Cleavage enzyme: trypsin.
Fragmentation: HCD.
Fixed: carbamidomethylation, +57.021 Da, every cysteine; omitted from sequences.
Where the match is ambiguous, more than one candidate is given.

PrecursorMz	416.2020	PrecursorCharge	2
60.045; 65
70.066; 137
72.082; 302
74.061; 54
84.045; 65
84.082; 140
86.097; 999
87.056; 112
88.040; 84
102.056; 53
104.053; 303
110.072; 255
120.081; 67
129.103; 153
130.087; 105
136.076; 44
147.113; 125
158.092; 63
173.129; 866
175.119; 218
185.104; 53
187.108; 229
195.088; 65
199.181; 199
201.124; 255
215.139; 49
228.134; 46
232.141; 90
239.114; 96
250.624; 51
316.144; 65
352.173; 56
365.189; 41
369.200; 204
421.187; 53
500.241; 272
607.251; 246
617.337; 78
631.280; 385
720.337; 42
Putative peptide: SLMMHGR (confidence 0.99)
PTMs: none; Formula: C33H58N12O9S2; Theoretical neutral mass: 830.3891 Da; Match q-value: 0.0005; Stretches of unproven order: S1-L2
Peaks accounted for: L/I immonium 86.10 | a2 173.13 | y5 631.28 | M immonium 104.05 | y4 500.24 | b2 201.12 | H immonium 110.07 | y1 175.12 | y3 369.20 | y2 232.14 | y5²⁺ 316.14 | a1 60.05 | HG internal 195.09 | y1-NH3 158.09 | y3-NH3 352.17 | y4²⁺ 250.62